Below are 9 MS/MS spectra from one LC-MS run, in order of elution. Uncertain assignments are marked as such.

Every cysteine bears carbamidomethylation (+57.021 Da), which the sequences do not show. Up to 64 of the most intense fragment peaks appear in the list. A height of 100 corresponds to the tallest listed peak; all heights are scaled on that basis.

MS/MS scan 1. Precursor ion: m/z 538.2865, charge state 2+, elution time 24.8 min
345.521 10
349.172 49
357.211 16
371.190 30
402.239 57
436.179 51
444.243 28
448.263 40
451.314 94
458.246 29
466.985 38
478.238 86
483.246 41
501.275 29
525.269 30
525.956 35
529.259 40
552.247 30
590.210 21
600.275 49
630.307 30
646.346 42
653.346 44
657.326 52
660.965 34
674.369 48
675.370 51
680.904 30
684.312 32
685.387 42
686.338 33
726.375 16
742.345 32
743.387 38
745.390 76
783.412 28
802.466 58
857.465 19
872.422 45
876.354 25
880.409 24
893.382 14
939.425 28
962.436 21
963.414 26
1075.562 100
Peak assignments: y6 (674.369) | y7 (802.466) | b5 (501.275) | b6 (630.307) | b7 (743.387) | b8 (872.422) | b7-NH3 (726.375) | parent (1075.562)
Proposed sequence: TGDKVELEGK
ID confidence: 0.90
Bond coverage: 6 of 9
Source protein: Integration host factor subunit beta (ihfB, P0A6Y3)
Location: 66-75
Order not shown by the fragments: T1-D3, G9-K10

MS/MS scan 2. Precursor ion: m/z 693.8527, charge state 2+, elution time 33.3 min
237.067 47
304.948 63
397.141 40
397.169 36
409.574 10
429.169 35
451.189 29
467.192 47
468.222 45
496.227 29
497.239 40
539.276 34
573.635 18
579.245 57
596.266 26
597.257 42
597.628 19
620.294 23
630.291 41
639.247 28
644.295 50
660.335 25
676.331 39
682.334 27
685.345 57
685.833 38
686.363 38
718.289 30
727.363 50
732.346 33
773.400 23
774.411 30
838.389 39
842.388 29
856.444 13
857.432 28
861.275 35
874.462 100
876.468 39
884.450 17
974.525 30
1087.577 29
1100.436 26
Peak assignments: y6 (660.335) | y7 (773.400) | y8 (874.462) | y10 (1087.577) | b7 (727.363) | y8-H2O (856.444) | y8-NH3 (857.432) | b4-NH3 (397.141) | b6-NH3 (597.257) | b8-NH3 (838.389) | parent-NH3^2+ (685.345)
Proposed sequence: QGNNVTLQGVNDK
ID confidence: 0.90
Bond coverage: 4 of 12
Source protein: Intermembrane phospholipid transport system binding protein MlaB (mlaB, P64602)
Location: 68-80
Order not shown by the fragments: Q1-N3, N4-V5, Q8-K13

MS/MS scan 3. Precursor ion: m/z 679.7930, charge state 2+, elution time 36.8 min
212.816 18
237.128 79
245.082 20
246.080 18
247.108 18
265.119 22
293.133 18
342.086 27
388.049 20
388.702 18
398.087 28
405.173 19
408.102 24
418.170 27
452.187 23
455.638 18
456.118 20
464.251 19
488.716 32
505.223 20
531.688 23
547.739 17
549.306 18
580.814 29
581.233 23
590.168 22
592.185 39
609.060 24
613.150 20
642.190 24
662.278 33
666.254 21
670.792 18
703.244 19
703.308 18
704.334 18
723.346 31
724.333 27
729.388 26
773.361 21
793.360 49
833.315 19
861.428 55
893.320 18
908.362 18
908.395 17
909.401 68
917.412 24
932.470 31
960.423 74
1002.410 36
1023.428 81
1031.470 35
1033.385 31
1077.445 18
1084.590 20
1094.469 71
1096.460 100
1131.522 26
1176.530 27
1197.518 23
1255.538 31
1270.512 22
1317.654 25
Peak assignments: y4 (464.251) | y7 (793.360) | y8 (908.395) | y9 (1023.428) | y10 (1094.469) | y10^2+ (547.739) | b2 (265.119) | y6-H2O (704.334) | y10-NH3 (1077.445) | b2-H2O (247.108) | parent-H2O^2+ (670.792)
Proposed sequence: YTADDAEEM[+15.9949]IGK
ID confidence: 0.90
Bond coverage: 5 of 11
Source protein: Outer-membrane lipoprotein LolB (lolB, P61321)
Location: 113-124
Order not shown by the fragments: Y1-T2, A6-E8, M9-K12

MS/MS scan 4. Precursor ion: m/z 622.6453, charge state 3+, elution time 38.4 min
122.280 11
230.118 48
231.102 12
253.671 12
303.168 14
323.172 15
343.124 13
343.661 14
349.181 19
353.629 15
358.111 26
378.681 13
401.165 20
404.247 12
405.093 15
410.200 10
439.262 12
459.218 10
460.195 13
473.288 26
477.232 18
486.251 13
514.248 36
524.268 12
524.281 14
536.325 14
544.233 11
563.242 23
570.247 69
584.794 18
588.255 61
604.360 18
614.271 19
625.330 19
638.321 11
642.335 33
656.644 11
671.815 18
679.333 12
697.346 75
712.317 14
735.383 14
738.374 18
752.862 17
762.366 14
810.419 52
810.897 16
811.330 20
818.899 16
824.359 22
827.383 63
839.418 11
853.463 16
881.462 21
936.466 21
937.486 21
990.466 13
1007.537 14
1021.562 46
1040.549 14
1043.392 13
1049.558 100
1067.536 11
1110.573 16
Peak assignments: y2 (230.118) | y11 (1110.573) | b4 (460.195) | b5 (588.255) | b8 (827.383) | b15^2+ (762.366) | b16^2+ (818.899) | b5-H2O (570.247) | int(PTSD) (401.165) | int(PTSDI) (514.248)
Proposed sequence: TEQTQPAAPAKPTSDIPN
ID confidence: 0.90
Bond coverage: 6 of 17
Source protein: Protein-export membrane protein SecG (secG, P0AGA1)
Location: 93-110
Order not shown by the fragments: T1-T4, P6-A7, P9-D15, P17-N18

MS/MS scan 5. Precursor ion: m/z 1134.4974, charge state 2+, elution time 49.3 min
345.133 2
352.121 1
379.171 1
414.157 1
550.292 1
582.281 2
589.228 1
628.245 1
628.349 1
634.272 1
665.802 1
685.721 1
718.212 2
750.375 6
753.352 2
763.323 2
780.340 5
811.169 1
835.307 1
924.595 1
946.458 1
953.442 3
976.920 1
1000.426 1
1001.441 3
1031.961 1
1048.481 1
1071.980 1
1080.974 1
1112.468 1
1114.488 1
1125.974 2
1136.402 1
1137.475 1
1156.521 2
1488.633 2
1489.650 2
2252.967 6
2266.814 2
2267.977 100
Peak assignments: y5 (582.281) | y7 (750.375) | y10 (1112.468) | y14 (1488.633) | b7 (780.340) | b9 (1000.426) | b11 (1156.521) | y19-NH3^2+ (1031.961) | b4-NH3 (414.157) | b7-NH3 (763.323) | parent-NH3^2+ (1125.974) | parent (2267.977)
Proposed sequence: TSQNSVYGYGVCSDPANAYSK
ID confidence: 0.90
Bond coverage: 5 of 20
Source protein: Ferrichrome outer membrane transporter/phage receptor (fhuA, P06971)
Location: 340-360
Order not shown by the fragments: T1-Y7, G8-Y9, G10-V11, C12-D14, P15-A16, N17-K21

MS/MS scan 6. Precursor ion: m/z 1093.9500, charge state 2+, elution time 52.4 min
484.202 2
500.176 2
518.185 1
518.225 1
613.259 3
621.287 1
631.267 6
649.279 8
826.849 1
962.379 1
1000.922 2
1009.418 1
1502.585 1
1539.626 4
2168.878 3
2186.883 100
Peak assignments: y8 (1009.418) | y10^2+ (613.259) | y17^2+ (1000.922) | b6 (649.279) | b5-H2O (518.185) | b6-H2O (631.267) | a6 (621.287) | parent (2186.883)
Proposed sequence: EGFDSLPESSEQEDDM[+15.9949]LDK
ID confidence: 0.60

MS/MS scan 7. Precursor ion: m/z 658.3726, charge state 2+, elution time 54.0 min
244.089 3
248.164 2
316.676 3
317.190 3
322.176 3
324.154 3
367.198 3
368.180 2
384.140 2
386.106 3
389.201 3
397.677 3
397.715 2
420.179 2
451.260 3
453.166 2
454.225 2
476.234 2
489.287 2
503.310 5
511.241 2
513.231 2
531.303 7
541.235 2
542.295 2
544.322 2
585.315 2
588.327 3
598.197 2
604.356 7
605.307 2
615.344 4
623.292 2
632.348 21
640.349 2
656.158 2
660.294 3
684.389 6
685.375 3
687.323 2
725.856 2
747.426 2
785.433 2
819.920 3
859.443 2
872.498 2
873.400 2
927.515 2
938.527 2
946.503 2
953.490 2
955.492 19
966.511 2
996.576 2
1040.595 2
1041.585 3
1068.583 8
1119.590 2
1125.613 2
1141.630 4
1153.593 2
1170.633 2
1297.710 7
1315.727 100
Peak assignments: y2 (248.164) | y6 (684.389) | y7 (785.433) | b5 (531.303) | b6 (632.348) | b6^2+ (316.676) | b9 (955.492) | b10 (1068.583) | b11^2+ (585.315) | y9-NH3 (938.527) | y11-H2O (1141.630) | a6 (604.356) | parent (1315.727) | int(PPE) (324.154)
Proposed sequence: RGFAVTPPELTK
ID confidence: 0.90
Bond coverage: 5 of 11
Source protein: 2,3-bisphosphoglycerate-dependent phosphoglycerate mutase (gpmA, P62709)
Location: 117-128
Order not shown by the fragments: R1-V5, P7-E9

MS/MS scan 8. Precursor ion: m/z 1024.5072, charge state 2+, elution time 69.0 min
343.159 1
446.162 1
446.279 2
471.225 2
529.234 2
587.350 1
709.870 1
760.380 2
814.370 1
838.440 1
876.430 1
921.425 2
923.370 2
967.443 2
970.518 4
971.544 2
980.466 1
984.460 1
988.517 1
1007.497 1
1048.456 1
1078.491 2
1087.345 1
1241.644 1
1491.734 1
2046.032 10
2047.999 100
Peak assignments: y5 (587.350) | y9 (970.518) | y13^2+ (760.380) | b4 (529.234)
Proposed sequence: NWIDKEEYPQSAAIDLR
ID confidence: 0.60

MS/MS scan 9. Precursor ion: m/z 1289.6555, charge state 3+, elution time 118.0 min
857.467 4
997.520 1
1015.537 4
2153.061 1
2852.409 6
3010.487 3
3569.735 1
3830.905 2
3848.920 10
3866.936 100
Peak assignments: y17 (2153.061) | y24 (2852.409) | y26 (3010.487) | y32 (3569.735) | b9 (857.467) | b11 (1015.537) | b11-H2O (997.520) | parent (3866.936)
Proposed sequence: LAIVSTSNAGTPLTTDATPLLTVDVWEHAYYIDYR
ID confidence: 0.60

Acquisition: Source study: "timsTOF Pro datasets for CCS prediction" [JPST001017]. The sample was obtained from Escherichia coli. Tryptic digest of Escherichia coli proteins was fractionated by strong cation exchange (SCX) StageTips and measured on a trapped ion mobility instrument. The data serve to test a model that predicts peptide collision cross section (CCS) values. The sample: run type: fraction series; extract: tryptic digest, SCX StageTip fractionation; fraction: SCX fraction 2. Digestion of the proteins employed trypsin. Source instrument: timsTOF Pro.